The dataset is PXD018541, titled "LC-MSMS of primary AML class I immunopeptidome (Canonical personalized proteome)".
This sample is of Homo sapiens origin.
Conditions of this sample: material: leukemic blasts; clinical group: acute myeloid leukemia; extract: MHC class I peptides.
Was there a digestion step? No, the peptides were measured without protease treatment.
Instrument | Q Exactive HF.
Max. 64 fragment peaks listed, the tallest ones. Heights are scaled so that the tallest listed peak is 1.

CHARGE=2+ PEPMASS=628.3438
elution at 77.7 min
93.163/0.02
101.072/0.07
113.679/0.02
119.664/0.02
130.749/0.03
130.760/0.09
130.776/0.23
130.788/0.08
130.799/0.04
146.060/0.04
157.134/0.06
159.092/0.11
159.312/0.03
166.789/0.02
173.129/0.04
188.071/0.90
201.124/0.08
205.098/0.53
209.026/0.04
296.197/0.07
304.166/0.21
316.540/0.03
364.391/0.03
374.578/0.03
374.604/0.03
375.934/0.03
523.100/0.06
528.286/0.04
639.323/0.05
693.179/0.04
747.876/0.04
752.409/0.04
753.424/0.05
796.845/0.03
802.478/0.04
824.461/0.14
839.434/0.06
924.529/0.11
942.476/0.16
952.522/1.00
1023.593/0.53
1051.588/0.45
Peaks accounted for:
205.098 → y1
304.166 → y2
942.476 → y8
528.286 → y9++
201.124 → b2
753.424 → b7
824.461 → b8
952.522 → b9
1051.588 → b10
296.197 → b3-H2O
173.129 → a2
924.529 → a9
1023.593 → a10
639.323 → int(PRGEAQ)
101.072 → imm Q
159.092 → imm W
ID: LSLPRGEAQVW
Confidence: 99%
Chemical formula: C57H90N16O16
Matched intensity: 64%
Backbone bonds with an ion: 6 of 10
Order not fixed by the main ion series: L1-S2, P4-E7